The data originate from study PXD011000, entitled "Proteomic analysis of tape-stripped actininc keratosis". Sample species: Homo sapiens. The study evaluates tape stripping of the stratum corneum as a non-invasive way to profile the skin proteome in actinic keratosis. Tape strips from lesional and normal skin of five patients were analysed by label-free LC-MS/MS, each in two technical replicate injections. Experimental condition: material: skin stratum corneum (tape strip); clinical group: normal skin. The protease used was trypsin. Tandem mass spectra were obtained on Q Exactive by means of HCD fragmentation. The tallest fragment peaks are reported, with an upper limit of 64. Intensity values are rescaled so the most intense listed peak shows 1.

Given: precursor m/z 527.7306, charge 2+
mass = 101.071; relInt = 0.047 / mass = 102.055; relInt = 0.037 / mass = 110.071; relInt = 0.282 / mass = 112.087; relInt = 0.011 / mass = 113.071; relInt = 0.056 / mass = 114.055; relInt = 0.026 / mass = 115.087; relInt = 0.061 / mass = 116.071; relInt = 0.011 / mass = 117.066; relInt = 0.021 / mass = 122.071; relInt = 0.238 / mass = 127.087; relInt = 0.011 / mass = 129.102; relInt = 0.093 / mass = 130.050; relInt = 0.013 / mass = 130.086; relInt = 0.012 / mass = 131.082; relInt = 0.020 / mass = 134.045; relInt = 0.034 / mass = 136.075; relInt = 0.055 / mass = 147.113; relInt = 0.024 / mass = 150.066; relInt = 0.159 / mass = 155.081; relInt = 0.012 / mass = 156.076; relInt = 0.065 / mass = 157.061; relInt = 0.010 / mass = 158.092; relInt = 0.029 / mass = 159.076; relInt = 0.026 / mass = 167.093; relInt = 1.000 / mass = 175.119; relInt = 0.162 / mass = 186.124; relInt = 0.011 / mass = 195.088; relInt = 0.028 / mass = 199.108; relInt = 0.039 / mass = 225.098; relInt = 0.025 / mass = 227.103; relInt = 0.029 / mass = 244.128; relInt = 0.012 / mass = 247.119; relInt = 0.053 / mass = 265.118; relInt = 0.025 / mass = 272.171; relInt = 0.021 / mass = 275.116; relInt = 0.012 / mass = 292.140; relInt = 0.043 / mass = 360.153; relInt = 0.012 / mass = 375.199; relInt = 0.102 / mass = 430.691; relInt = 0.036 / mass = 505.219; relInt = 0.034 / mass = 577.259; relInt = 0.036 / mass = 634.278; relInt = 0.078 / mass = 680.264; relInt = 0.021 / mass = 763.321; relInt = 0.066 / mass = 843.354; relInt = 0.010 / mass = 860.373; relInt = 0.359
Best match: [Carbamidomethyl]-HPEGSDAER
Confidence: likely
Not ruled out: H[Carbamidomethyl]PEGSDAER (long shot)
Same sequence; the site is what is uncertain.
Protein: Protein-glutamine gamma-glutamyltransferase K (TGM1, P22735)
Location: 546-554
Taxon: Homo sapiens
Peak labels, assuming the first: y1 at 175.119, y3 at 375.199, y5 at 577.259, y6 at 634.278, y7 at 763.321, y8 at 860.373, y8 2+ at 430.691, b1 at 195.088, b2 at 292.140, b6 at 680.264, y1-NH3 at 158.092, y8-NH3 at 843.354, a1 at 167.093, int. PE-CO at 199.108, int. PE at 227.103, Imm-E at 102.055, Imm-H at 110.071, Imm-R-NH3 at 112.087